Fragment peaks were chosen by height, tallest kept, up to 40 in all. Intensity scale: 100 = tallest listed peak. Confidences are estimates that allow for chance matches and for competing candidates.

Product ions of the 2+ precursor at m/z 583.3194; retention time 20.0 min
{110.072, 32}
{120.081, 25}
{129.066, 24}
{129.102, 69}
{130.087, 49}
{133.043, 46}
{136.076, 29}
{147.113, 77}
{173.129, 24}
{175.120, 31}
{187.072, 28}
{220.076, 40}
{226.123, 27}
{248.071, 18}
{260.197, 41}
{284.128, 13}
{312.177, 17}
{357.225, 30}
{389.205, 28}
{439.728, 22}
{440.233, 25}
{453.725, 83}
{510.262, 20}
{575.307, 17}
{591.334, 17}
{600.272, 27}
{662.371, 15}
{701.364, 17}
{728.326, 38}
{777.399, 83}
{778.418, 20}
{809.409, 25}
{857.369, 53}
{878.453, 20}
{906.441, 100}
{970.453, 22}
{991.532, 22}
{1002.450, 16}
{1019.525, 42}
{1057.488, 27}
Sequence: SLRPHADELK
Posterior probability: 0.99
Competing matches: none
Molecular formula: C50H84N16O16
Theoretical neutral mass: 1164.6251 Da
Error: -0.7 ppm
Intensity explained: 59%
Bonds covered: 6 of 9
Species: Homo sapiens
Specificity: one end was not made by the enzyme
Assigned peaks: imm. H (110.072), y1-H2O+ (129.102), y1-NH3+ (130.087), y1+ (147.113), a2+ (173.129), int(AD) (187.072), y2+ (260.197), b3+ (357.225), b7++ (389.205), b8++ (453.725), b9++ (510.262), y5+ (575.307), b5+ (591.334), b6+ (662.371), b7+ (777.399), y7+ (809.409), b8+ (906.441), a9+ (991.532), b9+ (1019.525)

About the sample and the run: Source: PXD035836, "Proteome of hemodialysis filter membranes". Species of origin: Homo sapiens. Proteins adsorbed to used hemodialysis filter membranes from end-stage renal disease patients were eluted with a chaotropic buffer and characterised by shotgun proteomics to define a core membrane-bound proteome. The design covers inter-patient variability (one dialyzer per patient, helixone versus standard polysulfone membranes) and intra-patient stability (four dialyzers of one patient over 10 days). The protease here was trypsin. Acquired with HCD fragmentation.